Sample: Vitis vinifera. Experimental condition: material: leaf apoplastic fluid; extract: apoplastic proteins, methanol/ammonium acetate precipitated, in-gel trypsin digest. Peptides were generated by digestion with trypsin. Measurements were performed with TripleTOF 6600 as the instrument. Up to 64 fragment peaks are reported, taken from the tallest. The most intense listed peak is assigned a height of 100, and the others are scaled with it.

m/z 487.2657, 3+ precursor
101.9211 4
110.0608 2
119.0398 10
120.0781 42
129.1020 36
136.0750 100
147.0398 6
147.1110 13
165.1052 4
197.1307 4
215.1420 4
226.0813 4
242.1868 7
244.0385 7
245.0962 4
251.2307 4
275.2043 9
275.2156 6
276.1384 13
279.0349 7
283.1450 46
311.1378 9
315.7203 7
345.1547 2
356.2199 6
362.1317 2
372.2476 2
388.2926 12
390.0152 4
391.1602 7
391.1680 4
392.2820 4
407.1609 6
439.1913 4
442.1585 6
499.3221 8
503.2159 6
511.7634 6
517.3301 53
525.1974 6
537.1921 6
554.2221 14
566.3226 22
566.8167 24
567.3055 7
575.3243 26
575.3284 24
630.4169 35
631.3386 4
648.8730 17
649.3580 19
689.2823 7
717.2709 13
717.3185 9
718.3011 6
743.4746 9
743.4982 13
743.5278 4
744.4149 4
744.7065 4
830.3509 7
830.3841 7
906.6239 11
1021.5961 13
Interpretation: YFQDYLIELKK - firm, 99%
Molecular formula: C71H106N14O19; Calculated monoisotopic mass: 1458.7759 Da; Error: -0.4 ppm; Intensity explained: 73%; Precursor neutral mass: 1458.775 Da
Fragment ions: imm. Y (136.08); y4 (517.33); a2 (283.15); imm. F (120.08); y1-H2O (129.10); y5 (630.42); y9-NH3^2+ (566.82); y9^2+ (575.33); y9-H2O^2+ (566.32); y10^2+ (648.87); b4 (554.22); b5 (717.27); y8 (1021.60); y6 (743.50); y1 (147.11); int(FQ) (276.14); y3 (388.29); b2 (311.14); y2 (275.20); y4-H2O (499.32); int(LK) (242.19); y5^2+ (315.72); int(FQD) (391.16); a5 (689.28); b6 (830.38); int(LIE) (356.22); int(QDY) (407.16); b4-NH3 (537.19); b3 (439.19); y6^2+ (372.25)